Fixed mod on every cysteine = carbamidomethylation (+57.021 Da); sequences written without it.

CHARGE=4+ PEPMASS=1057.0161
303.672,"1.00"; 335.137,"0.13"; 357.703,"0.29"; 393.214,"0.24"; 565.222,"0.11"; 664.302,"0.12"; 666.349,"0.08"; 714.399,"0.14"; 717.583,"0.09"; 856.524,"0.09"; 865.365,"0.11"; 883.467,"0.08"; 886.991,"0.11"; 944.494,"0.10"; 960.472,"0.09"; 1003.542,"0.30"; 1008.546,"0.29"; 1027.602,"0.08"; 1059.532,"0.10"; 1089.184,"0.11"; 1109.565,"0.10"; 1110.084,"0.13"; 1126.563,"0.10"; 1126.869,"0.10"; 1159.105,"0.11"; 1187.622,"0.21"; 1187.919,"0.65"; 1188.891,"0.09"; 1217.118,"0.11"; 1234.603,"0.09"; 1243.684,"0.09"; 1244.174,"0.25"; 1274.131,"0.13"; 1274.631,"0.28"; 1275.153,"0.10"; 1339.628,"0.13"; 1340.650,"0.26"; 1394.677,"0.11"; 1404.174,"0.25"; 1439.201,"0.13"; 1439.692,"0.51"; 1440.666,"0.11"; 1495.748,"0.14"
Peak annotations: 714.40 is y(6) | 357.70 is y(6) 2+ | 886.99 is y(16) 2+ | 944.49 is y(17) 2+ | 1008.55 is y(18) 2+ | 1109.57 is y(20) 2+ | 1159.11 is y(21) 2+ | 1274.13 is y(23) 2+ | 1439.20 is y(26) 2+ | 1495.75 is y(27) 2+ | 1059.53 is y(28) 3+ | 664.30 is b(6) | 1394.68 is y(25)-H2O 2+ | 335.14 is int GYN | 1274.63 is y(23) 2+ 13C | 1439.69 is y(26) 2+ 13C
Best match: VTGYNEPSLSWLAQMDDVSDKDYEGALVIVVDTANRPR isolated at M+1
Reliability: 60%
Close rivals: VTGYNEPSLSWLAQ(deam)MDDVSDKDYEGALVIVVDTANRPR 20%; VTGYN(deam)EPSLSWLAQMDDVSDKDYEGALVIVVDTANRPR 5%
Source protein: Probable bifunctional oligoribonuclease and PAP phosphatase NrnA (nrnA, Q8DTN6)
Position in protein: 51-88
Organism: Streptococcus mutans

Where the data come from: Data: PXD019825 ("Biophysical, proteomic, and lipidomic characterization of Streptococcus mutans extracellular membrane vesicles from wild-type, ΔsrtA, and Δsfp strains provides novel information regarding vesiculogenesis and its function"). The origin of the sample is Streptococcus mutans serotype C. Conditions of this sample: material: cytoplasmic membrane; medium: Terleckyj defined medium; genotype: wild type. Digestion enzyme: trypsin. The data come from Q Exactive HF.